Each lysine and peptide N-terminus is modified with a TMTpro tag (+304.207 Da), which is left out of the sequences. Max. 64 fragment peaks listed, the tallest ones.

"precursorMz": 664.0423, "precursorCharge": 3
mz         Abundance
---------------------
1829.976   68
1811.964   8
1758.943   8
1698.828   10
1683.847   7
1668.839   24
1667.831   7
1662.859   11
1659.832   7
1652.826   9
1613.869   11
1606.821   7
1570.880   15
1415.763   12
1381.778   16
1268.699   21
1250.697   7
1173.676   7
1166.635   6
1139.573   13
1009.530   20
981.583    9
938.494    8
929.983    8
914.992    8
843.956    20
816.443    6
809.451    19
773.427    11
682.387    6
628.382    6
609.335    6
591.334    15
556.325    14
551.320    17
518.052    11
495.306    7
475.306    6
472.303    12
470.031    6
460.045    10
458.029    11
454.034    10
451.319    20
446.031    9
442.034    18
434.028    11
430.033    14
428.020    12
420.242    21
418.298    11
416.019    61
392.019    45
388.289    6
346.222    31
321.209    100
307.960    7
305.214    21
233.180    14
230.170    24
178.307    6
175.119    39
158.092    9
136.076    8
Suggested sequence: DKEAESIYSLAR, firm
Mods: only the fixed ones; Formula: C75[13C]14H146N18[15N]4O28; Monoisotopic mass: 1989.1028 Da; Precursor error: +1.1 ppm; Matched intensity: 26%; Bonds covered: 8 of 11; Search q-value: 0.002; Protein: Na(+)/H(+) exchange regulatory cofactor NHE-RF3 (Pdzk1, Q9JIL4); Position in protein: 321-332; Measured neutral mass: 1989.105 Da; Specificity: one end was not made by the enzyme; Order taken from the database: K2-E3, Y8-S9, L10-A11
Ions assigned:
- Y immonium, 136.076
- y1-NH3, 158.092
- y1, 175.119
- intact tag, 305.214
- b1, 420.242
- b5++, 591.334
- y5, 609.335
- b7-H2O++, 682.387
- y7, 809.451
- b9++, 816.443
- y8, 938.494
- b3, 981.583
- y9, 1009.530
- b6-H2O, 1250.697
- b6, 1268.699
- b7, 1381.778
- y11, 1570.880
- b9-H2O, 1613.869

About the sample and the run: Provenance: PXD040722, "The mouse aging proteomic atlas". organism=Mus musculus. Cleavage enzyme: trypsin. The instrument in this experiment was Orbitrap Fusion Lumos.